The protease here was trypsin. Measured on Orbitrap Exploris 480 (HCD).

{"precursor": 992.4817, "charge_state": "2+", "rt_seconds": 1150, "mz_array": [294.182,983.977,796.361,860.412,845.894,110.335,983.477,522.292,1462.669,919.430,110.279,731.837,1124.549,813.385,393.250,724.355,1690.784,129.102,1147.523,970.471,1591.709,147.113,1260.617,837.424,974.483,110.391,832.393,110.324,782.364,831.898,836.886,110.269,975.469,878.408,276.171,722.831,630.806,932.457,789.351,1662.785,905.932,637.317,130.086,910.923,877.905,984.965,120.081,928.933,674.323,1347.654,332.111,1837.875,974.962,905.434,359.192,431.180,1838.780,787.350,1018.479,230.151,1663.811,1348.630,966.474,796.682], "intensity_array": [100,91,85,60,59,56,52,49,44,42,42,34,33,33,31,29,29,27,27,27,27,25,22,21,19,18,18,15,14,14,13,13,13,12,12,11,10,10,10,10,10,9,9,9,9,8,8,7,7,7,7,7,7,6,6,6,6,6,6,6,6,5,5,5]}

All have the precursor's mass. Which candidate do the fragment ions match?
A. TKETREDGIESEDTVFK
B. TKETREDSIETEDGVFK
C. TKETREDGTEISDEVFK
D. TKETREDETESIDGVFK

The answer is C.

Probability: 0.99
Fragment assignments: {"147.113": "y(1)", "294.182": "y(2)", "393.250": "y(3)", "522.292": "y(4)", "637.317": "y(5)", "724.355": "y(6)", "837.424": "y(7)", "966.474": "y(8)", "1124.549": "y(10)", "813.385": "y(14)(2+)", "877.905": "y(15)(2+)", "230.151": "b(2)", "359.192": "b(3)", "860.412": "b(7)", "1018.479": "b(9)", "1147.523": "b(10)", "1260.617": "b(11)", "630.806": "b(11)(2+)", "1347.654": "b(12)", "674.323": "b(12)(2+)", "1462.669": "b(13)", "731.837": "b(13)(2+)", "1591.709": "b(14)", "796.361": "b(14)(2+)", "1690.784": "b(15)", "845.894": "b(15)(2+)", "1837.875": "b(16)", "919.430": "b(16)(2+)", "129.102": "y(1)-H2O", "130.086": "y(1)-NH3", "276.171": "y(2)-H2O", "722.831": "b(13)-H2O(2+)", "787.350": "b(14)-H2O(2+)", "836.886": "b(15)-H2O(2+)", "910.923": "b(16)-NH3(2+)", "1662.785": "a(15)", "983.477": "prec-H2O(2+)", "983.977": "prec-NH3(2+)", "332.111": "internal-SDE", "431.180": "internal-SDEV", "120.081": "Imm-F", "878.408": "y(15)(2+) isotope"}